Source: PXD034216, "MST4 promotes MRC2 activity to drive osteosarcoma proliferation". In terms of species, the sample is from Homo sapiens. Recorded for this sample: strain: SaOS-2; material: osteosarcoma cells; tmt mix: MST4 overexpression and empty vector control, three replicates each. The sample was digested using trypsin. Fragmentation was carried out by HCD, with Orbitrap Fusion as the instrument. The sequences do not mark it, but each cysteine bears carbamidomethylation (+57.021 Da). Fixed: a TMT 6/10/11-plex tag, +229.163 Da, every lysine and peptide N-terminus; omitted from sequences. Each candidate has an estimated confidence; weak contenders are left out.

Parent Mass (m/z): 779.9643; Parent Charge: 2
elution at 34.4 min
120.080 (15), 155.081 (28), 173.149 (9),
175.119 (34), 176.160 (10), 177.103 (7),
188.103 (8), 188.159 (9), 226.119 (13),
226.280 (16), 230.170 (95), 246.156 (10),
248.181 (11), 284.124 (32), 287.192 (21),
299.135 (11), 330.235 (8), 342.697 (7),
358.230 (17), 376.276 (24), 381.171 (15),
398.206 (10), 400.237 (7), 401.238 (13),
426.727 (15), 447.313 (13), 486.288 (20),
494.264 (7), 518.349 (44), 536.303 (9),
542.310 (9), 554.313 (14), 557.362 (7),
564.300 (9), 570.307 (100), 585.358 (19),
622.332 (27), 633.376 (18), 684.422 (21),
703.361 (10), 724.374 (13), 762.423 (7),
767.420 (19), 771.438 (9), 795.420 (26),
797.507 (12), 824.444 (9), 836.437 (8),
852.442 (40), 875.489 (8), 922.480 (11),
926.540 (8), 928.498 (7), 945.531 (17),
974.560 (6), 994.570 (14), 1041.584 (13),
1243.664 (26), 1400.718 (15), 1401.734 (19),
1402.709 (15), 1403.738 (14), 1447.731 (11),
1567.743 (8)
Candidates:
1) QQVVLEN[+0.9840]AAK - high, 99%
Modifications: deamidation on N7 | Precursor error: +0.5 ppm | Explained intensity: 32% | Cleavages seen: 9 of 9 | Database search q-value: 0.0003 | Protein match: Exosome complex component 10 (EXOSC10, Q01780) | Neutral mass: 1557.914 Da | Residues whose order the peaks leave open: none
Ions assigned: 376.276 -> y1, 447.313 -> y2, 518.349 -> y3, 633.376 -> y4, 762.423 -> y5, 875.489 -> y6, 974.560 -> y7, 358.230 -> b1, 486.288 -> b2, 585.358 -> b3, 684.422 -> b4, 797.507 -> b5, 926.540 -> b6, 1041.584 -> b7, 330.235 -> a1, 557.362 -> a3, 771.438 -> precursor-NH3(2+), 230.170 -> cleaved tag